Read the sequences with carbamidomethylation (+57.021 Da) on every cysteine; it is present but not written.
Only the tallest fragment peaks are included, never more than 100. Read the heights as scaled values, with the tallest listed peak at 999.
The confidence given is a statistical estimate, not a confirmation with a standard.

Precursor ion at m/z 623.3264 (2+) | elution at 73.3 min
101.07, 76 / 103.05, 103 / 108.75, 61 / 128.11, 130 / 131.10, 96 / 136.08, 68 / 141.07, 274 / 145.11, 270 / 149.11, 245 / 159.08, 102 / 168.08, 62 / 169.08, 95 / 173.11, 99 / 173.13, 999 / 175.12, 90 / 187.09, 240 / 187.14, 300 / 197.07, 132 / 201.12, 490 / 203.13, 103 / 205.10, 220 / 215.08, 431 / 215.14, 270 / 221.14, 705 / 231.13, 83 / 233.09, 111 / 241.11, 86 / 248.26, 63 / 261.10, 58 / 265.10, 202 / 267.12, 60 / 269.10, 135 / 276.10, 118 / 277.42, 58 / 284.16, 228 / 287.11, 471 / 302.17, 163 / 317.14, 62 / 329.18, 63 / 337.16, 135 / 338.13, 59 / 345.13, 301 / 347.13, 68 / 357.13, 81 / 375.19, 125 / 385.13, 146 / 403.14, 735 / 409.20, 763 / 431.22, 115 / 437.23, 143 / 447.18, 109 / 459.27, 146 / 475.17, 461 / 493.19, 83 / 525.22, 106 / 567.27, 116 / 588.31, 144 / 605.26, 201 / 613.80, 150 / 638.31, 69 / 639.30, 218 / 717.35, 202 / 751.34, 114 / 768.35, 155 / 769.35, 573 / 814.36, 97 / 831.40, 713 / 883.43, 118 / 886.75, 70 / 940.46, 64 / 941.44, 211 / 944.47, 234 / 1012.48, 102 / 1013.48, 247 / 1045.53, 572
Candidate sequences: {"TVTINEEGVQR": 0.99}
Formula: C51H88N16O20
Monoisotopic mass: 1244.6361 Da
Precursor mass error: +1.7 ppm
Bond coverage: 7 of 10
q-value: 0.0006
Protein: Proteasome subunit beta (LOC112294957, A0A2K1J1D8)
Organism: Physcomitrium patens
Interpreted peaks:
imm Q: 101.07
a2+: 173.13
y1+: 175.12
b2+: 201.12
b3-H2O+: 284.16
b3+: 302.17
y4+: 459.27
y5+: 588.31
y6+: 717.35
y7-NH3+: 814.36
y7+: 831.40
y8+: 944.47
y9+: 1045.53

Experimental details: organism=Physcomitrium patens. Sample details: material: protonema; treatment: low light; mixed genotypes: wild type background (plastid roGFP2 sensor line) and gr1 knockout. Digestion protease: trypsin. The mass spectrometer used was Q Exactive, with HCD as the fragmentation method.